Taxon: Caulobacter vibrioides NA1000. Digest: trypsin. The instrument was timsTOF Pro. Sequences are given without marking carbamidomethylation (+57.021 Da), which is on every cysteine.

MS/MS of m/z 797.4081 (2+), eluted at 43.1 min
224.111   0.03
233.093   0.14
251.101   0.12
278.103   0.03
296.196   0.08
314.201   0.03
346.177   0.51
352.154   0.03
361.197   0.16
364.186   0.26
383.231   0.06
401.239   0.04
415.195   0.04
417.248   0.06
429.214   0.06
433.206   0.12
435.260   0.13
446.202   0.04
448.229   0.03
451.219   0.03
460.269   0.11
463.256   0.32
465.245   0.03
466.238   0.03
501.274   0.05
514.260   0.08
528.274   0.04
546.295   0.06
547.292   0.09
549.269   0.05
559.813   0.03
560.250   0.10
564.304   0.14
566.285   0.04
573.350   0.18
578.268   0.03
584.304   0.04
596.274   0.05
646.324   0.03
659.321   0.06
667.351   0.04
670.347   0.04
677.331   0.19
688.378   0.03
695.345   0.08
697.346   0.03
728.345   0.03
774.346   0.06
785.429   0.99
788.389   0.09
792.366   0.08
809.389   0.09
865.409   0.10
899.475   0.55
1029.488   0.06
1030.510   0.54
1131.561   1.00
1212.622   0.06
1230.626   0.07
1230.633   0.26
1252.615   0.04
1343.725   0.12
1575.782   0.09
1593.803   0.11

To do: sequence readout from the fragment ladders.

The neutral mass calculated from the precursor m/z 797.4081 and charge 2+ is 1592.802 Da.

y ions read from the C-terminal end; the starting point is water plus a proton (19.018):
y2 361.197: +342.179 = a gap that may be R + W (this step gives no order)
y3 460.269: +99.072 = V
y4 573.350: +113.081 = L/I
y5 688.378: +115.028 = D
y6 785.429: +97.051 = P
y7 899.475: +114.046 = N
y8 1030.510: +131.035 = M
y9 1131.561: +101.051 = T
y10 1230.633: +99.072 = V
y11 1343.725: +113.092 = L/I
Subtracting the last y ion from MH+: 250.08 = a gap that may be S + Y (this step gives no order)

From the N-terminus, the b series, with one proton (1.007) as its origin:
b2 251.101: +250.094 = a gap that may be S + Y (this step gives no order)
b3 364.186: +113.085 = L/I
b4 463.256: +99.070 = V
b5 564.304: +101.048 = T
b6 695.345: +131.041 = M
b7 809.389: +114.044 = N

Together the steps give <gap 250.094>LVTMNPDLV<gap 342.179>, with each open stretch written as its mass. Any L could be I.

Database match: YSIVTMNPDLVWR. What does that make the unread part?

The gap of 250.094 is YS, calculated 250.095.
The gap of 342.179 is WR, calculated 342.180.
Peptide mass: 1592.802 Da (calculated).

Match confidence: near certain
Peak identities:
mz,ion
233.093,b2-18
251.101,b2
346.177,b3-18
361.197,y2
364.186,b3
401.239,internal SIVT
435.260,a4
460.269,y3
463.256,b4
546.295,b5-18
564.304,b5
566.285,y9(2+)
573.350,y4
667.351,a6
677.331,b6-18
688.378,y5
695.345,b6
785.429,y6
792.366,b7-17
809.389,b7
899.475,y7
1030.510,y8
1131.561,y9
1212.622,y10-18
1230.633,y10
1343.725,y11
1593.803,precursor